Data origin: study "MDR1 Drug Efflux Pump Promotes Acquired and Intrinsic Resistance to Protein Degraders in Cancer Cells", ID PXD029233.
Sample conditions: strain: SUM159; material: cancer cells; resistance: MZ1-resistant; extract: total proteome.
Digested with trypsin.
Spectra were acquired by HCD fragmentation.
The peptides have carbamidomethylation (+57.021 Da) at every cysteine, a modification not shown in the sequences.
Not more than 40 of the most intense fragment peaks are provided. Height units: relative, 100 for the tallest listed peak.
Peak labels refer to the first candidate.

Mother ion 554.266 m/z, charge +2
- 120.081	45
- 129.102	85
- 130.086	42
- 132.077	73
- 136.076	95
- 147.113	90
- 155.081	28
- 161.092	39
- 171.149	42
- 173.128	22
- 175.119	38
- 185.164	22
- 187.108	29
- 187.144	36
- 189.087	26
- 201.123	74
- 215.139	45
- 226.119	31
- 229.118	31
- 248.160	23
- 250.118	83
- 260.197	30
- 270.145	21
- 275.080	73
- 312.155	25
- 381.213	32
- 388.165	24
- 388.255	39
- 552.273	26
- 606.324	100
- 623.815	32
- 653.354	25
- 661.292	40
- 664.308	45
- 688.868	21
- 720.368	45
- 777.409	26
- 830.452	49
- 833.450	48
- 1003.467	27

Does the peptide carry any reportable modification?
No modification to report.

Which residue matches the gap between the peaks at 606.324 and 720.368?
The difference is 114.044, which corresponds to asparagine (N), residue mass 114.043.

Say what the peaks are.
y1 +K (147.113), y3 +FS (381.213), y5 +PQ (606.324), y6 +N (720.368), y7 +L (833.450), b2 +NC (275.080), b3 +L (388.165), y1-H2O (129.102), y1-NH3 (130.086), immonium F (120.081)

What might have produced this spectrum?
  NCLNPQFSK (confidence 0.99)

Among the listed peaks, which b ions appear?
b2 and b3.

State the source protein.
Copine-3 (CPNE3, O75131), residues 53 to 61.

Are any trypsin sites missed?
Missed sites: 0.